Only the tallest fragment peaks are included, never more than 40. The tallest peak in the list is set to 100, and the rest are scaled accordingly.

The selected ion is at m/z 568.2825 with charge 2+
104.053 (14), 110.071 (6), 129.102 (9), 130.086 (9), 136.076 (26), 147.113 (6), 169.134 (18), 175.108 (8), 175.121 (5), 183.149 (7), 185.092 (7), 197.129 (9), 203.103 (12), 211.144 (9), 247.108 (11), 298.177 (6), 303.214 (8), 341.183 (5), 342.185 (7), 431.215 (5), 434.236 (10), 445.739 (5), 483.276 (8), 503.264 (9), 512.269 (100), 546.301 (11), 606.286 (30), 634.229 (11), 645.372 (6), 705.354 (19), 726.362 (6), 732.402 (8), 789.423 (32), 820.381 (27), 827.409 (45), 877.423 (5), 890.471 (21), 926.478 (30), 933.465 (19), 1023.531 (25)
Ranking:
  TTLDVGDATSR, 99%
Modified residues: none; Mass error: -1.1 ppm; Backbone bonds with an ion: 6 of 10; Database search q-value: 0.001; From protein: Asparagine--tRNA ligase (asnS, B2UPZ1); Position in protein: 175-185; Taxon: Akkermansia muciniphila; Cleavage: one end was not made by the enzyme; Order taken from the database: G6-D7, A8-S10
Labelled peaks: 175.12 is y1, 434.24 is y4, 606.29 is y6, 705.35 is y7, 820.38 is y8, 933.47 is y9, 203.10 is b2, 431.22 is b4, 185.09 is b2-18, 298.18 is b3-18, 512.27 is b5-18, 175.11 is a2

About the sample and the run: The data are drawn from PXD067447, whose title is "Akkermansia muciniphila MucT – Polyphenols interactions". Sample source (organism): Akkermansia muciniphila ATCC BAA-835. Cleavage enzyme: trypsin. MS2 spectra: HCD, acquired on Orbitrap Exploris 480.